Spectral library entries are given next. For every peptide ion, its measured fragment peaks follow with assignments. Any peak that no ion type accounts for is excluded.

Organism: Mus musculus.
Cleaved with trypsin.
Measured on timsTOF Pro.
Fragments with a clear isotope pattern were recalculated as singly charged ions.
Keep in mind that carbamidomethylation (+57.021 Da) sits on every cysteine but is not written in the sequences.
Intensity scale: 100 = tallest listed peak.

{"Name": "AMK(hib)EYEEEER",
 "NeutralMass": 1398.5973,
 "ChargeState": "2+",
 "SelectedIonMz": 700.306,
 "peakList": {"304.160": [1, "y2"], "417.217": [15, "b3"], "433.202": [2, "y3"], "475.224": [2, "int. MK(hib)E"], "546.260": [5, "b4"], "562.248": [5, "y4"], "590.269": [2, "y8-H2O++"], "691.288": [15, "y5"], "691.803": [9, "precursor-NH3++"], "709.320": [2, "b5"], "838.371": [2, "b6"], "854.350": [37, "y6"], "965.392": [1, "y7-H2O"], "983.395": [46, "y7"], "1197.528": [49, "y8"], "1328.557": [20, "y9"], "1399.604": [100, "precursor"]}}
Reliability: fairly confident, 90%